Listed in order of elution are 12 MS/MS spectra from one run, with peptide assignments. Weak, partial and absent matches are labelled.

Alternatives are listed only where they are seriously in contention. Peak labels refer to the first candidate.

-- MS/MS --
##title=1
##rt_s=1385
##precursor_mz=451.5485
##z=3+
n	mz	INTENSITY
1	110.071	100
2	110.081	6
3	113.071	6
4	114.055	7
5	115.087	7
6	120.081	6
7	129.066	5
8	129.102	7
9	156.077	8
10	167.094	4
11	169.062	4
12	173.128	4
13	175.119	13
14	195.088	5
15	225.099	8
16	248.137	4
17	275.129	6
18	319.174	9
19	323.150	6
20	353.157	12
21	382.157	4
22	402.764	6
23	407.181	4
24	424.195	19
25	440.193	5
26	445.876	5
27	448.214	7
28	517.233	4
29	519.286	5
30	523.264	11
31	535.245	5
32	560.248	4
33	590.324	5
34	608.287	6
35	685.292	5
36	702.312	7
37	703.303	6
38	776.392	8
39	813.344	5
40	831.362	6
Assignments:
175.119,y1
319.174,y3
448.214,y4
517.233,y5
323.150,y6^2
702.312,y7
608.287,y12^2
225.099,b2
353.157,b3
424.195,b4
523.264,b5
685.292,y7-NH3
813.344,y8-NH3
407.181,y8-NH3^2
445.876,p-NH3^3
110.071,immonium H
Likeliest peptide: HSQAVQGQS[-18.0106]EGSR
Posterior probability: 75%
Also possible: HSQAVQGQSE[-18.0106]GSR (confidence 5%)

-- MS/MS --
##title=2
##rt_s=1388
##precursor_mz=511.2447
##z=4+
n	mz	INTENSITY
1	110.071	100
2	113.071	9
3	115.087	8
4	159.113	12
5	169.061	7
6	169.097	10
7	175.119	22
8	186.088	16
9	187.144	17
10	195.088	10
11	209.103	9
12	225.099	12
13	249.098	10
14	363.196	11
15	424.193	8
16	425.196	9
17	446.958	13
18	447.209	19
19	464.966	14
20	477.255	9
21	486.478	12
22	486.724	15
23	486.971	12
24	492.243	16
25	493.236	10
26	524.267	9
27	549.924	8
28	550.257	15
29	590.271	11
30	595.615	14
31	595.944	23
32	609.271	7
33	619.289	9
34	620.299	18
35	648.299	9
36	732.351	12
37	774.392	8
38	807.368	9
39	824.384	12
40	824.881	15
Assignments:
175.119,y1
363.196,y3
492.243,y4
620.299,y5
486.724,y8^2
619.289,y10^2
824.384,y15^2
549.924,y15^3
595.615,y16^3
446.958,y16^4
648.299,y18^3
486.478,y18^4
169.097,b2-H2O
159.113,a2
186.088,internal GQ
195.088,internal HG
209.103,internal AH
225.099,internal SH
110.071,immonium H
447.209,y16^4 isotope
550.257,y15^3 isotope
595.944,y16^3 isotope
824.881,y15^2 isotope
Likeliest peptide: VSAHGQAGPHQQSHQESTR
Posterior probability: 99%
Also possible: nothing close

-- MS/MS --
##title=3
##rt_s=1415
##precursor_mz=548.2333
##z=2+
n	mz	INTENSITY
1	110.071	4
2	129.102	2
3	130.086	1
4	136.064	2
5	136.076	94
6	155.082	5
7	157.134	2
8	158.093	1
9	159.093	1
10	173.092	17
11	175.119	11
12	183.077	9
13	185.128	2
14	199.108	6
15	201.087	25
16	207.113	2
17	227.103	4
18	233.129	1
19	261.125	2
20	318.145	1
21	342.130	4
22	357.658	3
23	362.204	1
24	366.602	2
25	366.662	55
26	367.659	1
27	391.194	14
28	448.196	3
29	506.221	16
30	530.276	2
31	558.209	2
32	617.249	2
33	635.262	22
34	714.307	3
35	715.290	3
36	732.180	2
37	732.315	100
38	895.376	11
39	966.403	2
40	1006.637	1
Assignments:
175.119,y1
391.194,y3
506.221,y4
635.262,y5
732.315,y6
366.662,y6^2
895.376,y7
448.196,y7^2
201.087,b2
158.093,y1-NH3
617.249,y5-H2O
714.307,y6-H2O
715.290,y6-NH3
357.658,y6-H2O^2
183.077,b2-H2O
173.092,a2
199.108,internal PE-CO
227.103,internal PE
233.129,internal YP-CO
261.125,internal YP
342.130,internal PED
136.076,immonium Y
Likeliest peptide: EAYPEDSER
Posterior probability: 99%
Also possible: nothing close

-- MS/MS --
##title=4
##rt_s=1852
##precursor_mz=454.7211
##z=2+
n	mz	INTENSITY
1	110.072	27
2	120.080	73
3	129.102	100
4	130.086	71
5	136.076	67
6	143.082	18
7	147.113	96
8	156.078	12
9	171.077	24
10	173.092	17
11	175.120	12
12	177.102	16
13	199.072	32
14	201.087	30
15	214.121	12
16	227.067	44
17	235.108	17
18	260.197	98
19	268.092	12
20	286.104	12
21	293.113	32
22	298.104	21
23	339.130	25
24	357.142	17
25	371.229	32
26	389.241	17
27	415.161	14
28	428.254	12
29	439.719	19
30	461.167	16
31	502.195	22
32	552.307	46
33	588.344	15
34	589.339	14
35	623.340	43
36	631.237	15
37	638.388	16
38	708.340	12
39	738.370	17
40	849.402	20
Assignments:
147.113,y1
260.197,y2
389.241,y3
552.307,y4
623.340,y5
738.370,y6
171.077,b2
286.104,b3
357.142,b4
129.102,y1-H2O
130.086,y1-NH3
371.229,y3-H2O
268.092,b3-H2O
339.130,b4-H2O
502.195,b5-H2O
631.237,b6-H2O
143.082,a2
199.072,internal T[-18.0106]D
235.108,internal AY
293.113,internal YE
136.076,immonium Y
Likeliest peptide: ST[-18.0106]DAYELK
Posterior probability: 50%
Also possible: S[-18.0106]TDAYELK (confidence 40%)

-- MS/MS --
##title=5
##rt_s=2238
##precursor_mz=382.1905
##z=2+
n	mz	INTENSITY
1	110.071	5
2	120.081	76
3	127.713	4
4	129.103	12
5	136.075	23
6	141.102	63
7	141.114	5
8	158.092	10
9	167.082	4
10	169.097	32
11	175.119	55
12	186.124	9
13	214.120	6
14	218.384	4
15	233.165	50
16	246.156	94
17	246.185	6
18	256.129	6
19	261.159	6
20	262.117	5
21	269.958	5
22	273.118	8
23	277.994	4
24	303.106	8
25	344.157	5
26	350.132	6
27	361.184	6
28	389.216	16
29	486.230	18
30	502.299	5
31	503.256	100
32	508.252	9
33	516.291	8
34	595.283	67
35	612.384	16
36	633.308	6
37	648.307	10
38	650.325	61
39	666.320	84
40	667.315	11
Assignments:
175.119,y1
246.156,y2
361.184,y3
508.252,y4
595.283,y5
666.320,y6
169.097,b2
256.129,b3
158.092,y1-NH3
344.157,y3-NH3
648.307,y6-H2O
141.102,a2
350.132,internal SFD
120.081,immonium F
Likeliest peptide: PASFDAR
Posterior probability: 99%
Also possible: nothing close

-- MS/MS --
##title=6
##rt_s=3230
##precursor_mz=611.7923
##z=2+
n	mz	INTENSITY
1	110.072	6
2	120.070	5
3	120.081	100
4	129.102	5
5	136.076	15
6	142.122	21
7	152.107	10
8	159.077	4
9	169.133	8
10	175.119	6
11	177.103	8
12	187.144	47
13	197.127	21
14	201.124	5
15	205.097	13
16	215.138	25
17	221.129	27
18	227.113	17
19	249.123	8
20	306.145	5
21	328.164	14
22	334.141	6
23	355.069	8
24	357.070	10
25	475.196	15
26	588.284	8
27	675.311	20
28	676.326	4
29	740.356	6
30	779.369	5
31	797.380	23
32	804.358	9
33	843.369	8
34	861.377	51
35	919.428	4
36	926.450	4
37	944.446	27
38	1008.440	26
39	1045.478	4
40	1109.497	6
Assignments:
227.113,y2
328.164,y3
475.196,y4
588.284,y5
675.311,y6
804.358,y7
861.377,y8
1008.440,y9
1109.497,y10
215.138,b2
740.356,y7-CH4SO
797.380,y8-CH4SO
843.369,y8-H2O
944.446,y9-CH4SO
197.127,b2-H2O
187.144,a2
177.103,internal FG-CO
201.124,internal SL
205.097,internal FG
221.129,internal TF-CO
249.123,internal TF
306.145,internal TFG
334.141,internal FGE
110.072,immonium H
120.081,immonium F
Likeliest peptide: LTFGESLM[+15.9949]THA
Posterior probability: 99%
Also possible: nothing close

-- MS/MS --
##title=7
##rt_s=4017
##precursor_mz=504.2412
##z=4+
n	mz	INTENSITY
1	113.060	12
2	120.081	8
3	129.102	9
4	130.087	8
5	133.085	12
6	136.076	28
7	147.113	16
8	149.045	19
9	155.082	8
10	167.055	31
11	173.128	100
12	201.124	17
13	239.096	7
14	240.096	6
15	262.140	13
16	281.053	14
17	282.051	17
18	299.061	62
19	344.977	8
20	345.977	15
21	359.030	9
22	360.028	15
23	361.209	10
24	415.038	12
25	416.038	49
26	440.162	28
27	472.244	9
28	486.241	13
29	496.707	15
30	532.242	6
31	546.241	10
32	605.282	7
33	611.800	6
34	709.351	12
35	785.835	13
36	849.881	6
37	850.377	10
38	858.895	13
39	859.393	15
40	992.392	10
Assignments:
147.113,y1
262.140,y2
361.209,y3
709.351,y6
858.895,y15^2
201.124,b2
992.392,b9
129.102,y1-H2O
130.087,y1-NH3
472.244,y4-NH3
849.881,y15-H2O^2
850.377,y15-NH3^2
173.128,a2
136.076,immonium Y
859.393,y15^2 isotope
Likeliest peptide: SLPGQNEDLVLTGYQVDK + a calcium ion in place of two protons (+37.947 Da) (site open)
Posterior probability: 40%
Also possible: nothing close

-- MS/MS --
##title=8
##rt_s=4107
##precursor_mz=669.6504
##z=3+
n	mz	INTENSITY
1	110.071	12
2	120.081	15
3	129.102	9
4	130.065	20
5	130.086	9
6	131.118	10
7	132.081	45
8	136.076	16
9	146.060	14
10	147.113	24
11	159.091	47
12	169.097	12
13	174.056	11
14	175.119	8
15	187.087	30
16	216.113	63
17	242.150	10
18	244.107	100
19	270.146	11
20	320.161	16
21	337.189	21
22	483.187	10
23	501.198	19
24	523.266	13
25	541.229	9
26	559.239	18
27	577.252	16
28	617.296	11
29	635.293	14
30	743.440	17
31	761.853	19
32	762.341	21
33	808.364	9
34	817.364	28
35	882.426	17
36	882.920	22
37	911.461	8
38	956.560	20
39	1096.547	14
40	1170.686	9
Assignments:
147.113,y1
337.189,y2
169.097,y2^2
523.266,y3
911.461,y7
1096.547,y9
617.296,y10^2
761.853,y13^2
882.426,y15^2
244.107,b2
129.102,y1-H2O
130.086,y1-NH3
320.161,y2-NH3
817.364,y14-NH3^2
216.113,a2
242.150,internal LQ
110.071,immonium H
159.091,immonium W
882.920,y15^2 isotope
Likeliest peptide: GWLQSSDHGQTSSLWW[+3.9949]K
Posterior probability: 90%
Also possible: nothing close

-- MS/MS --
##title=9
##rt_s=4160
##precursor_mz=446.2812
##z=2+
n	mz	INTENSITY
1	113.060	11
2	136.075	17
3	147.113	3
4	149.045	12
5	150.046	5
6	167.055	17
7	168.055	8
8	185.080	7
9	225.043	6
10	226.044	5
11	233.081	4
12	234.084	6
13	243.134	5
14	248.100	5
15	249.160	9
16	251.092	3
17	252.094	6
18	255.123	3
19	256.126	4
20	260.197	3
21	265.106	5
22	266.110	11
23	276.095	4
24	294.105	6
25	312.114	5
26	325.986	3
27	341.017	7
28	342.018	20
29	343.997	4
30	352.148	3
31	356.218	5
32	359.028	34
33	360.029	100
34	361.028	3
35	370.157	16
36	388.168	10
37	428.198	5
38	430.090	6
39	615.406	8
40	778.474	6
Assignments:
147.113,y1
260.197,y2
615.406,y5
778.474,y6
249.160,a2
136.075,immonium Y
Likeliest peptide: LYLELLK
Posterior probability: 60%
Also possible: nothing close

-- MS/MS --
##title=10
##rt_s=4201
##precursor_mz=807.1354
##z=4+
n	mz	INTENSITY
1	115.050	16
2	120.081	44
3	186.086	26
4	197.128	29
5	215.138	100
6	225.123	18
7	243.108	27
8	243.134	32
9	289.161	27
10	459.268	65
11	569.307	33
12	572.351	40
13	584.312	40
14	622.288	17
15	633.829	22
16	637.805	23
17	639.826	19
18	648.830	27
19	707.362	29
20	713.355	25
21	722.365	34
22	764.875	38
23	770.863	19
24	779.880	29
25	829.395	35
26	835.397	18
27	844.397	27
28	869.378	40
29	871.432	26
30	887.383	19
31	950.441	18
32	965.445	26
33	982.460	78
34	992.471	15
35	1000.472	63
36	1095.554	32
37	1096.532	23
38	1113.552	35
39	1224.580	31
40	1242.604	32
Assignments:
289.161,y3
459.268,y5
572.351,y6
992.471,y19^2
243.134,b2
887.383,b7
1000.472,b8
1113.552,b9
1242.604,b10
225.123,b2-H2O
869.378,b7-H2O
982.460,b8-H2O
1095.554,b9-H2O
1096.532,b9-NH3
1224.580,b10-H2O
215.138,a2
115.050,internal GG
186.086,internal GQ
243.108,internal GGQ
120.081,immonium F
Likeliest peptide: EIETYHNLLEGGQEDFESSGAGK[+162.0528]IGLGGR
Posterior probability: 35%
Also possible: nothing close

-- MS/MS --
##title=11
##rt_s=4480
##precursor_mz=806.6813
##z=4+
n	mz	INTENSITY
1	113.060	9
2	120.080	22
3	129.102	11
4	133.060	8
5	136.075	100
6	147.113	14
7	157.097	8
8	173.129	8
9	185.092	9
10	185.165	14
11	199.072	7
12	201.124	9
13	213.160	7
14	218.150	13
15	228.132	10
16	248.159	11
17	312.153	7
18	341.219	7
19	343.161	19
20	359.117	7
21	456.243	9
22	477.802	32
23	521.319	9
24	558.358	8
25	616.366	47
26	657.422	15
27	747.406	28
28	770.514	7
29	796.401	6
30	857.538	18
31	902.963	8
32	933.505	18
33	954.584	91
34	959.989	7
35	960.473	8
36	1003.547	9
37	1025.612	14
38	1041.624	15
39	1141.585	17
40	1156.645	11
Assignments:
147.113,y1
218.150,y2
558.358,y5
657.422,y6
770.514,y7
857.538,y8
954.584,y9
477.802,y9^2
1041.624,y10
521.319,y10^2
796.401,b15^2
959.989,b18^2
129.102,y1-H2O
201.124,y2-NH3
157.097,internal SP-CO
185.092,internal SP
185.165,internal LV-CO
213.160,internal LV
228.132,internal VQ
341.219,internal LVQ
136.075,immonium Y
Likeliest peptide: VCSVM[+15.9949]PASITKECIILVDTYSPSLVQLVAK
Posterior probability: 70%
Also possible: VCSVMP[+15.9949]ASITKECIILVDTYSPSLVQLVAK (confidence 20%)

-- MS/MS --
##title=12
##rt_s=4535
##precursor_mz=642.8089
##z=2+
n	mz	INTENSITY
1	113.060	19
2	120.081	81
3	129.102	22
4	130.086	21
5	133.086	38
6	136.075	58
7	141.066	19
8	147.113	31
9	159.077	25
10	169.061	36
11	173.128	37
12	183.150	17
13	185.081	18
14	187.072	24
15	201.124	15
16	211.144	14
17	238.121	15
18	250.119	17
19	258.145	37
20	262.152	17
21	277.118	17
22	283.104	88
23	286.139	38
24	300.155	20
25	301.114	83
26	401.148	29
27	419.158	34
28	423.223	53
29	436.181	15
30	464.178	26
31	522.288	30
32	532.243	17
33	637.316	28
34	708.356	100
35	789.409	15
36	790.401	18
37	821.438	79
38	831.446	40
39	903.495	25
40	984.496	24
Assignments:
147.113,y1
423.223,y3
522.288,y4
637.316,y5
708.356,y6
821.438,y7
984.496,y8
187.072,b2
301.114,b3
464.178,b4
129.102,y1-H2O
130.086,y1-NH3
258.145,y2-H2O
169.061,b2-H2O
283.104,b3-H2O
159.077,a2
436.181,a4
277.118,internal FE
286.139,internal ADV
300.155,internal LAD
120.081,immonium F
136.075,immonium Y
Likeliest peptide: [+27.9949]-GTNYLADVFEK
Posterior probability: 85%
Also possible: nothing close

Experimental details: The sample derives from Homo sapiens. Kidney biopsies from children and adults with idiopathic nephrotic syndrome, classified as minimal change disease or focal segmental glomerulosclerosis across three age groups, were laser-microdissected into glomeruli and tubulointerstitium and analysed by label-free proteomics. The aim was to find proteomic patterns related to histological pattern and age. Peptides were generated by digestion with trypsin. Which instrument and fragmentation? Orbitrap Exploris 480 and HCD.